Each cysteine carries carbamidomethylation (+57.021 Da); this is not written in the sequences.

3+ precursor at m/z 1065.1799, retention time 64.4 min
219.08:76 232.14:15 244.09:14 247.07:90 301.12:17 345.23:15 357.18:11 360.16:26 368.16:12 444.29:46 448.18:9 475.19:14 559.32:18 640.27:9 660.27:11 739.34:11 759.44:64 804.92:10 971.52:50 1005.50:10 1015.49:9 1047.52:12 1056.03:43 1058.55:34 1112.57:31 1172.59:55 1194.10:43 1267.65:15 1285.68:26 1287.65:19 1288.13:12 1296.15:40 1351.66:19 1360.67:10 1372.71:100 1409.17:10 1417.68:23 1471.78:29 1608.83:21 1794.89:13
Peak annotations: a2 219.08, y2 232.14, internal DQ 244.09, b2 247.07, internal DQG 301.12, y3 345.23, internal IDQ 357.18, b3 360.16, internal GFY 368.16, y4 444.29, internal DQGF 448.18, b4 475.19, y5 559.32, b6 660.27, y7 759.44, y15^2 804.92, y9 971.52, y19^2 1005.50, y20-NH3^2 1047.52, y20^2 1056.03, y10 1058.55, y21^2 1112.57, y11 1172.59, y22^2 1194.10, y12 1285.68, y24^2 1296.15, y25-NH3^2 1351.66, y13 1372.71, y26-NH3^2 1409.17, y26^2 1417.68, y14 1471.78, y15 1608.83, y17 1794.89
Putative peptide: DMIDQGFYITNTGEHVSINSPDSIDVLGR
Confidence: 99%
PTMs: none | Formula: C137H213N37O49S | Mass error: +4.5 ppm | Explained intensity: 92% | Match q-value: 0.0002 | Stretches of unproven order: D1-M2, N11-T12, G13-E14, P21-D22, S23-I24, G28-R29

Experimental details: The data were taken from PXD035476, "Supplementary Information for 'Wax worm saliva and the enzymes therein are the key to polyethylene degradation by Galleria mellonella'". Sample from Galleria mellonella. The sample: material: saliva; time: larva; medium: beeswax. Cleavage enzyme: trypsin. Acquisition instrument: Q Exactive HF.